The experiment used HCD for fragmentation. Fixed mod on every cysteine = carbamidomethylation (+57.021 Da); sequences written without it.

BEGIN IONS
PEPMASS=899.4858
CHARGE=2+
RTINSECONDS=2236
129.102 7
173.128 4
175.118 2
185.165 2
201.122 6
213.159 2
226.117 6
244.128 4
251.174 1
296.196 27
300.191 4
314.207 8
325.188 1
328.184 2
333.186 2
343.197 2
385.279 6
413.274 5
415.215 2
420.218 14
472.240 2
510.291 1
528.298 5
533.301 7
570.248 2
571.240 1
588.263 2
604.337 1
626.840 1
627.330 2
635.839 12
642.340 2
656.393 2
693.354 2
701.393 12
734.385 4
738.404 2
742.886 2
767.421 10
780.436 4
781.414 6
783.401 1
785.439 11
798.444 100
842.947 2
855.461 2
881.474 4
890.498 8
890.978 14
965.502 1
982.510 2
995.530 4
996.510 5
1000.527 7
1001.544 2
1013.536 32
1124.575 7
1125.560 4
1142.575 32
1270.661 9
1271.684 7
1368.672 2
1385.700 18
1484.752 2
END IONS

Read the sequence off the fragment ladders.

With m/z 899.4858 and charge 2+, the precursor has a neutral mass of 1796.957 Da.

The y ladder begins at 19.018 (water plus a proton) and is read from the C-terminus:
y1 175.118: +156.100 = R
y3 333.186: +158.068 = a gap that could be A + S, or G + T
y4 420.218: +87.032 = S
y5 533.301: +113.083 = L/I
y6 604.337: +71.036 = A
y7 701.393: +97.056 = P
y8 798.444: +97.051 = P
y10 1013.536: +215.092 = a gap that could be N + T, or Q + S
y11 1142.575: +129.039 = E
y12 1270.661: +128.086 = K
y13 1385.700: +115.039 = D
y14 1484.752: +99.052 = V
From the final y ion to the full peptide (MH+): 313.21 = an open gap

b ladder, read from the N-terminal end, beginning with a proton (1.007):
b2 201.122: +200.115 = a gap that could be L/I + S, or T + V
b3 314.207: +113.085 = L/I
b4 413.274: +99.067 = V
b5 528.298: +115.024 = D
b6 656.393: +128.095 = K
b7 785.439: +129.046 = E
b9 1000.527: +215.088 = a gap that could be N + T, or Q + S

Putting the steps together: {200.115}LVDKE{215.088}PPALS{158.068}R. This is not a full sequence. Leu and Ile weigh the same, so both are written L.

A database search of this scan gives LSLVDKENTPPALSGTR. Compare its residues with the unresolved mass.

The gap of 200.115 is LS, calculated 200.116.
The gap of 215.088 is NT, calculated 215.091.
The gap of 158.068 is GT, calculated 158.069.
Peptide mass: 1796.963 Da (calculated).

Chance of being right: 0.99
Explained peaks: 175.118 is y(1), 333.186 is y(3), 420.218 is y(4), 533.301 is y(5), 604.337 is y(6), 701.393 is y(7), 798.444 is y(8), 1013.536 is y(10), 1142.575 is y(11), 1270.661 is y(12), 635.839 is y(12)++, 1385.700 is y(13), 693.354 is y(13)++, 1484.752 is y(14), 742.886 is y(14)++, 842.947 is y(16)++, 201.122 is b(2), 314.207 is b(3), 413.274 is b(4), 528.298 is b(5), 656.393 is b(6), 785.439 is b(7), 1000.527 is b(9), 780.436 is y(8)-H2O, 781.414 is y(8)-NH3, 995.530 is y(10)-H2O, 996.510 is y(10)-NH3, 1124.575 is y(11)-H2O, 1125.560 is y(11)-NH3, 626.840 is y(12)-H2O++, 627.330 is y(12)-NH3++, 1368.672 is y(13)-NH3, 296.196 is b(3)-H2O, 510.291 is b(5)-H2O, 767.421 is b(7)-H2O, 881.474 is b(8)-H2O, 982.510 is b(9)-H2O, 173.128 is a(2), 385.279 is a(4), 890.978 is precursor-NH3++, 185.165 is int(LV-CO), 213.159 is int(LV), 244.128 is int(DK), 300.191 is int(SLV), 328.184 is int(LVD), 343.197 is int(VDK), 415.215 is int(SLVD), 472.240 is int(VDKE)